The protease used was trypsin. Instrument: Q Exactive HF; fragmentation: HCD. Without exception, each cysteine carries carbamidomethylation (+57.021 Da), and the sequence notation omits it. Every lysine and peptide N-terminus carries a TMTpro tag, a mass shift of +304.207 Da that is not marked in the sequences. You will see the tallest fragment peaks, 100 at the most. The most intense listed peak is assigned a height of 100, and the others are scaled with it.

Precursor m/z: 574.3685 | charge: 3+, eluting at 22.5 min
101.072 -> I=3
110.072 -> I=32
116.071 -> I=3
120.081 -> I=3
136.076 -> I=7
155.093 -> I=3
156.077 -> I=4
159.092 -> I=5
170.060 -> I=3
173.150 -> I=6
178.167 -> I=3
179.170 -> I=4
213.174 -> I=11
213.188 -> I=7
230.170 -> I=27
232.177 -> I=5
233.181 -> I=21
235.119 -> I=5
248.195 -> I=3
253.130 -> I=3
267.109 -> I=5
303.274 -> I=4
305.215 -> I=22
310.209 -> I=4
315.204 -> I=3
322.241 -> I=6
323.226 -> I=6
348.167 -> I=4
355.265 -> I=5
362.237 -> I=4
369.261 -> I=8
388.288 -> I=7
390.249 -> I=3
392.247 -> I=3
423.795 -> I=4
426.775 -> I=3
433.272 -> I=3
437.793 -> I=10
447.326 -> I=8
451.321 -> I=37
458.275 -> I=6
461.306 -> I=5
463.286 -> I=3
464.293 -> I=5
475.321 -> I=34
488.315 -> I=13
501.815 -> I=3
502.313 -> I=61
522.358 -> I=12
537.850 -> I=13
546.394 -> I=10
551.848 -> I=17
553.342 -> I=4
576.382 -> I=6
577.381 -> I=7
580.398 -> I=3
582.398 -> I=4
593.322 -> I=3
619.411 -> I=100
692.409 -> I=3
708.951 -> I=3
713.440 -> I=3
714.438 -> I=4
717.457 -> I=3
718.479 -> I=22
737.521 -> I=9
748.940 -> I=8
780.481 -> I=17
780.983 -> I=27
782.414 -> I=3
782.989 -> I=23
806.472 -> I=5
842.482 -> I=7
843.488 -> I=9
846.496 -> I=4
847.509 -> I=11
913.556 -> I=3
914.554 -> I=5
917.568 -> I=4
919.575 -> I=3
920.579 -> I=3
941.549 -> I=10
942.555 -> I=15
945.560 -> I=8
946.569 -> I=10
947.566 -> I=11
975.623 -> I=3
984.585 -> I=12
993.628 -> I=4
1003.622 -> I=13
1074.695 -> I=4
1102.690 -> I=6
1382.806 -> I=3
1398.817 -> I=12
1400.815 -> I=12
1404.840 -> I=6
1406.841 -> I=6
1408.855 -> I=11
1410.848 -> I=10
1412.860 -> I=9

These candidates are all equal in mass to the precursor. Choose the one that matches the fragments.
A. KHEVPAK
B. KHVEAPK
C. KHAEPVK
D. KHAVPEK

A fits best.

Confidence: firm
Assignments:
* 451.321 = y1 +K
* 522.358 = y2 +A
* 619.411 = y3 +P
* 310.209 = y3++
* 718.479 = y4 +V
* 984.585 = y6 +HE
* 737.521 = b1 +K
* 369.261 = b1++
* 437.793 = b2++ +H
* 1003.622 = b3 +E
* 502.313 = b3++
* 1102.690 = b4 +V
* 551.848 = b4++
* 975.623 = a3
* 1074.695 = a4
* 110.072 = H immonium
* 305.215 = tag ion